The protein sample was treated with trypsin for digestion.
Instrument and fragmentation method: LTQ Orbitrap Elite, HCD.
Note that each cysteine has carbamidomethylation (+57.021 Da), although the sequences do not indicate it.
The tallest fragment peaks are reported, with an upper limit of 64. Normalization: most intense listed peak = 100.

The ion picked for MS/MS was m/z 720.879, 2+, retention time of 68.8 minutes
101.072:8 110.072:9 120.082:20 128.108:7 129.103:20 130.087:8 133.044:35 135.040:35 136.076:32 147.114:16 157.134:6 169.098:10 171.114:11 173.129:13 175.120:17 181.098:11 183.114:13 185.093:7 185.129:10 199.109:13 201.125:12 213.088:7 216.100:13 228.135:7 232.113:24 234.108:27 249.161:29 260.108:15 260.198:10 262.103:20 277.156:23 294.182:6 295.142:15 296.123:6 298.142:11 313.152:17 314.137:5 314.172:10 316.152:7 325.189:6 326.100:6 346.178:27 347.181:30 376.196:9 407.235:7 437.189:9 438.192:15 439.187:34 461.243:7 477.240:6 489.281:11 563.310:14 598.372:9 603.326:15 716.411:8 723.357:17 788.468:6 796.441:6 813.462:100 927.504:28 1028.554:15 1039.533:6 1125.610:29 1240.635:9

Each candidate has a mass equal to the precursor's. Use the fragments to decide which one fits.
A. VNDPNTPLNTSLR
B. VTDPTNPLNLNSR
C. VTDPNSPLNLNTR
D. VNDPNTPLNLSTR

Pick B, VTDPTNPLNLNSR. Tally of matched b and y ions: 1 for A, 14 for B, 7 for C and 1 for D.

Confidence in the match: high
Identified fragments:
- y7, 813.462
- y10, 1125.610
- y8, 927.504
- y1, 175.120
- internal PTN, 313.152
- internal PTN-H2O, 295.142
- y9, 1028.554
- y5, 603.326
- y10^2, 563.310
- b2-H2O, 183.114
- a2, 173.129
- b2, 201.125
- b3-H2O, 298.142
- y4, 489.281
- y3, 376.196
- y11, 1240.635
- y6, 716.411
- y7^2, 407.235
- b3, 316.152
- internal NPL, 325.189
- y7-NH3, 796.441
- internal TDP, 314.137